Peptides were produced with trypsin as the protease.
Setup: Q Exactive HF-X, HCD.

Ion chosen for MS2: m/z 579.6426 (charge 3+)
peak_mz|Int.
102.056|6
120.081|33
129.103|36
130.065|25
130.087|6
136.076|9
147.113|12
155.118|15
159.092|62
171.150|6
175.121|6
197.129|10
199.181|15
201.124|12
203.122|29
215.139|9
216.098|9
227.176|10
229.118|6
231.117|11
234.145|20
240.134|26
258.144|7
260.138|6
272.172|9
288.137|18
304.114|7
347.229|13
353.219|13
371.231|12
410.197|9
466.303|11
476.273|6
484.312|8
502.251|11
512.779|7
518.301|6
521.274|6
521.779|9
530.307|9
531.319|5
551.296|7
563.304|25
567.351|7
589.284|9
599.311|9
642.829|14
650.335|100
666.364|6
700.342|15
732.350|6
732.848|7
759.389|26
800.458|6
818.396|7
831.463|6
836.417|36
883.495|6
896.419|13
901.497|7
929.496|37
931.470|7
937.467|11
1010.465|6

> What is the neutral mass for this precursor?
M = (m/z − 1.00728) × 3 = 1735.906 Da.

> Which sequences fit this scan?
EKILTTNTWSSELSK
P(correct): 0.99

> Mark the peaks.
147.113: y1
234.145: y2
347.229: y3
476.273: y4
563.304: y5
650.335: y6
836.417: y7
937.467: y8
258.144: b2
371.231: b3
484.312: b4
800.458: b7
901.497: b8
129.103: y1-H2O
130.087: y1-NH3
818.396: y7-H2O
410.197: y7-NH3(2+)
240.134: b2-H2O
353.219: b3-H2O
466.303: b4-H2O
567.351: b5-H2O
883.495: b8-H2O
102.056: a1
197.129: LT-H2O internal
199.181: IL-CO internal
201.124: LS internal
215.139: LT internal
216.098: TN internal
227.176: IL internal
304.114: SSE internal
159.092: W immonium
Likely interfering peptide: VMGLGLSPEEK, charge 2, m/z 580.30; its peaks: b2 231.117, b3 288.137, y4 502.251, y5 589.284, y7 759.389, y9 929.496